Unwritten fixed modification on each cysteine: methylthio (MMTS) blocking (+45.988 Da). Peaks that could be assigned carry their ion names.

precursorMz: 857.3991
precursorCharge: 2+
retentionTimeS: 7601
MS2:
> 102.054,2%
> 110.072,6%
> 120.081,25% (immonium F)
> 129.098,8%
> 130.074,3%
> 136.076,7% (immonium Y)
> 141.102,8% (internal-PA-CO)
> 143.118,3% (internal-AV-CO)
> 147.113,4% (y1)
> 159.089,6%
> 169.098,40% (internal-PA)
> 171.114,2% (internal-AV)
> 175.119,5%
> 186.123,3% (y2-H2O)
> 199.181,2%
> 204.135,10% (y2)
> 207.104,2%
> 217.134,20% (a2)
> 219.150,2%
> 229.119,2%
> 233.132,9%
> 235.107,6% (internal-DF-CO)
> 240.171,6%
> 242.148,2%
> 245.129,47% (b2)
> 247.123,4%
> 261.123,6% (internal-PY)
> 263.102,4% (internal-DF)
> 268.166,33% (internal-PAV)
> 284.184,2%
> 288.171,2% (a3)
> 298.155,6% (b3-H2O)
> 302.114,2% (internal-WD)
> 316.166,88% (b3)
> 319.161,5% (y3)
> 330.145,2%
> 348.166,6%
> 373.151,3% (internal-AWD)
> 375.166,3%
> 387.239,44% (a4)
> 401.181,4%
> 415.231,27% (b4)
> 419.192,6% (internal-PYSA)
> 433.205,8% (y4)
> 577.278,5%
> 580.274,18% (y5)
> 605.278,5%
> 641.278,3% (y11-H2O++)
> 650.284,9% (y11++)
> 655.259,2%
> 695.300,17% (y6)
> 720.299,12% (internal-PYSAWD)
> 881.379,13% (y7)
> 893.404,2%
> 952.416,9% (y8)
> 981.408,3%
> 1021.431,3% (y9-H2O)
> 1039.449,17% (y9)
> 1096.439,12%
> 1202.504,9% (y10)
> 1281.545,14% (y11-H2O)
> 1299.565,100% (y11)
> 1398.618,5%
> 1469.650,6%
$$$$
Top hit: FPAVPYSAWDFNDGK
Est. probability: 99%
PTMs: none
Backbone bonds with an ion: 13 of 14
Neutral mass: 1712.784 Da
Residues whose order the peaks leave open: F1-P2

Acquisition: Origin (species): Gallus gallus. For digestion, trypsin was used. Instrument used: Q Exactive.